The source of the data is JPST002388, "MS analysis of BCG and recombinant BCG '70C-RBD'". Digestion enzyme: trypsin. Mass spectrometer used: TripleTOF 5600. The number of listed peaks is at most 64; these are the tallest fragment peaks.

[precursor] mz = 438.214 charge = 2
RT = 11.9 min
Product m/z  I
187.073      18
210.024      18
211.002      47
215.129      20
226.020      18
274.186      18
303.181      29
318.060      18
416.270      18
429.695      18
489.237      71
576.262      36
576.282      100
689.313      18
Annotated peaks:
187.07,b2
303.18,y3
429.70,parent-17^2+
489.24,y5
576.28,y6
First choice: DALSGEGAR - firm
Modified residues: none; Calculated monoisotopic mass: 874.4145 Da; Share of listed intensity explained: 53%; Bonds covered: 4 of 8; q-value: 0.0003